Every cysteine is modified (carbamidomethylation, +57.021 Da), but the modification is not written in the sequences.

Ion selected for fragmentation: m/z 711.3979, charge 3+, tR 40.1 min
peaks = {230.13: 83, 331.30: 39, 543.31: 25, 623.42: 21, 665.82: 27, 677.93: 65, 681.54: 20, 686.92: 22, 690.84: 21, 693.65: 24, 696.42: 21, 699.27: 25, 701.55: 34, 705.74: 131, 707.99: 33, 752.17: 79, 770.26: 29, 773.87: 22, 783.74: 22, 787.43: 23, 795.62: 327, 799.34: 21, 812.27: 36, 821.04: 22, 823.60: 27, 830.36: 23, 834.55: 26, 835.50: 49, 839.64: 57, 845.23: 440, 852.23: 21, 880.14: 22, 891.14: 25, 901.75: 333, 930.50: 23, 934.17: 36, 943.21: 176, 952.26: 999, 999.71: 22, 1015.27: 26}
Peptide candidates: {"TKTIVSTAQITQTTQRQAR": 0.99}
Chemical formula: C88H158N30O31
Calculated monoisotopic mass: 2131.1709 Da
Share of listed intensity explained: 79%
Bonds covered: 9 of 18
Source protein: Titin (TTN, A0ABM5EUM0)
Protein positions: 205-223
Protein's organism: Pogona vitticeps
Precursor neutral mass: 2131.172 Da
Assigned peaks:
952.26 → y17^2+
845.23 → y15^2+
901.75 → y16^2+
795.62 → y14^2+
943.21 → y17-H2O^2+
705.74 → precursor-H2O^3+
230.13 → b2
752.17 → y13^2+
331.30 → b3
701.55 → y12^2+
665.82 → y11^2+
543.31 → b5
930.50 → b9
880.14 → b16^2+

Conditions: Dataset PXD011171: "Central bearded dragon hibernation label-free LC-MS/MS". The sample originates from Pogona vitticeps. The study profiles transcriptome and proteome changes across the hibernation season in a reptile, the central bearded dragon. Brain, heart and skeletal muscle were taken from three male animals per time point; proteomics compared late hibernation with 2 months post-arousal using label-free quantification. Protease used: trypsin. The measurements were made on Orbitrap Fusion Lumos. Expect fragment mass errors of up to 0.5 m/z.